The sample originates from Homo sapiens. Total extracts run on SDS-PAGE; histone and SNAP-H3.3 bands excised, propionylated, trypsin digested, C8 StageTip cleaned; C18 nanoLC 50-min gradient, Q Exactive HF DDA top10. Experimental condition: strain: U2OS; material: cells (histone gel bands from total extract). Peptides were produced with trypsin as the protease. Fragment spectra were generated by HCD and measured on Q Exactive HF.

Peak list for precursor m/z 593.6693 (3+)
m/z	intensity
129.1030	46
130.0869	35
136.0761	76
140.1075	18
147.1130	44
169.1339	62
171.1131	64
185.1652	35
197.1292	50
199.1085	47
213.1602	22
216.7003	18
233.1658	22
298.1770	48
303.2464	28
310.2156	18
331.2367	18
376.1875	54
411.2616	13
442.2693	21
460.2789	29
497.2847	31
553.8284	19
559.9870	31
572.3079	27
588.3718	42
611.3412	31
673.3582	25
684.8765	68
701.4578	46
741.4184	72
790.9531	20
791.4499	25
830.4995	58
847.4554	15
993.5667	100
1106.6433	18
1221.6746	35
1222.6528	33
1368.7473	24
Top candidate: TPVLFDIYEIKEAIK (0.99)
Mods: none
Calculated mass: 1777.9866 Da
Mass error: -0.3 ppm
Matched intensity: 91%
From protein: Annexin A11 (ANXA11, P50995)
Taxon: Homo sapiens
Measured neutral mass: 1777.986 Da
Peak labels: 147.1130 -> y1 +K; 331.2367 -> y3 +AI; 460.2789 -> y4 +E; 588.3718 -> y5 +K; 701.4578 -> y6 +I; 830.4995 -> y7 +E; 993.5667 -> y8 +Y; 497.2847 -> y8++; 1106.6433 -> y9 +I; 553.8284 -> y9++; 1221.6746 -> y10 +D; 611.3412 -> y10++; 1368.7473 -> y11 +F; 684.8765 -> y11++; 741.4184 -> y12++ +L; 790.9531 -> y13++ +V; 559.9870 -> y14+++ +P; 199.1085 -> b2 +TP; 298.1770 -> b3 +V; 411.2616 -> b4 +L; 673.3582 -> b6 +FD; 129.1030 -> y1-H2O; 130.0869 -> y1-NH3; 442.2693 -> y4-H2O; 171.1131 -> a2; 169.1339 -> internal-PV-CO; 185.1652 -> internal-VL-CO; 197.1292 -> internal-PV; 213.1602 -> internal-VL; 310.2156 -> internal-PVL; 376.1875 -> internal-LFD; 572.3079 -> internal-PVLFD; 136.0761 -> imm(Y); 791.4499 -> y13++ isotope